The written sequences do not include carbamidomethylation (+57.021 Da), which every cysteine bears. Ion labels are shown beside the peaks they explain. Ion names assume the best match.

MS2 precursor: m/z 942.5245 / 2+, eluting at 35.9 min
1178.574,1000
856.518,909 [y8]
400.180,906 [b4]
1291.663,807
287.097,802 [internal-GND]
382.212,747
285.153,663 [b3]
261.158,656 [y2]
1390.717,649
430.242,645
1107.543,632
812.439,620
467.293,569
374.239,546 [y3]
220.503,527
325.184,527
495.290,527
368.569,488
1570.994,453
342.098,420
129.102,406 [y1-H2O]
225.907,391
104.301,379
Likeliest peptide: IGNDLSESVLINGVVLNK 90%
Precursor mass error: -1.0 ppm
Backbone bonds with an ion: 5 of 17
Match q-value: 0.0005
Source protein: T-complex protein 1, epsilon subunit (H312_01045, A0A059F2H0)
Protein's organism: Anncaliia algerae
Order not shown by the fragments: I1-N3, L5-L10, I11-V15, N17-K18

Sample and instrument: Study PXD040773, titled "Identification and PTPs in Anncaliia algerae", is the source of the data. Origin (species): Anncaliia algerae. Experimental condition: material: purified polar tubes from germinated spores; extract: sequential extract: 2.5% SDS, then 2.5% SDS with 100 mM DTT. The enzyme used for digestion was trypsin. Instrument used: Q Exactive HF. Fragmentation used: HCD.